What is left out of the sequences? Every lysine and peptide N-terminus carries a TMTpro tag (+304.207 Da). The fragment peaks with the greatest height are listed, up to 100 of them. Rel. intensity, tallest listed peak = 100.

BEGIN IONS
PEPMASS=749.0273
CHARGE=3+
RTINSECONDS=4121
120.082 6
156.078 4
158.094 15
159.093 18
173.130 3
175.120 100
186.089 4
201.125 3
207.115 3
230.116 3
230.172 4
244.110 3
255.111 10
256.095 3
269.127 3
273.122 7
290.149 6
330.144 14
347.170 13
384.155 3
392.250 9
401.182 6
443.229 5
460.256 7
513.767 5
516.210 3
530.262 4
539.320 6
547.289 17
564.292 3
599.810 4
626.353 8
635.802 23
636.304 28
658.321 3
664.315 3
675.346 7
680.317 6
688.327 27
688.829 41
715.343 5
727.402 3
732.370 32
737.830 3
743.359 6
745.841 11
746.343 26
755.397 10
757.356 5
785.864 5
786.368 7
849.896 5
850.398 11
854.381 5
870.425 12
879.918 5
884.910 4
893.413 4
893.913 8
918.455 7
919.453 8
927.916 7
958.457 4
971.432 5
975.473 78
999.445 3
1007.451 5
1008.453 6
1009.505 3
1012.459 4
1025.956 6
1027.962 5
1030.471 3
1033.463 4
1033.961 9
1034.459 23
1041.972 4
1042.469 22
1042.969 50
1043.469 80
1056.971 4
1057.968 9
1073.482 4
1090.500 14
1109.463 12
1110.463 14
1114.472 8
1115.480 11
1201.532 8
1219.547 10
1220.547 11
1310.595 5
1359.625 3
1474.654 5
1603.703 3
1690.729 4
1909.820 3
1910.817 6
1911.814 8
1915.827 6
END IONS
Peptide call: SFSEDREDGWGQSLGDR (prob. 0.99)
Elemental formula: C88[13C]7H142N26[15N]2O35
Error: +10.4 ppm
Matched intensity: 59%
Cleavages seen: 16 of 16
Organism: Mus musculus
Observed mass: 2244.060 Da
Identified fragments: {"120.082": "imm. F", "158.094": "y1-NH3", "159.093": "imm. W", "173.130": "internal-SL-CO", "175.120": "y1", "186.089": "internal-GQ", "201.125": "internal-SL", "244.110": "internal-GW", "273.122": "y2-NH3", "290.149": "y2", "330.144": "y3-NH3", "347.170": "y3", "392.250": "b1", "401.182": "internal-EDR", "443.229": "y4-NH3", "460.256": "y4", "513.767": "b6^2+", "516.210": "internal-DRED", "530.262": "y5-NH3", "539.320": "b2", "547.289": "y5", "626.353": "b3", "635.802": "b8^2+", "636.304": "b8^2+ 13C", "658.321": "y6-NH3", "664.315": "b9^2+", "675.346": "y6", "688.327": "y12^2+", "688.829": "y12^2+ 13C", "715.343": "y7-NH3", "727.402": "a4", "732.370": "y7", "745.841": "y13^2+", "755.397": "b4", "757.356": "b10^2+", "785.864": "b11^2+", "786.368": "b11^2+ 13C", "849.896": "b12^2+", "870.425": "b5", "893.413": "b13^2+", "893.913": "b13^2+ 13C", "918.455": "y8", "919.453": "y8 13C", "975.473": "y9", "1009.505": "b6-NH3", "1073.482": "y10-NH3", "1090.500": "y10", "1201.532": "y11-H2O", "1219.547": "y11", "1220.547": "y11 13C", "1310.595": "b9-NH3"}

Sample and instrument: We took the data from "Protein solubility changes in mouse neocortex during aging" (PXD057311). The origin of the sample is Mus musculus. Experimental condition: run type: fraction series; material: neocortex; fraction: basic pH fraction 42. Digestion protease: trypsin. Which instrument and fragmentation? Orbitrap Exploris 480 and HCD.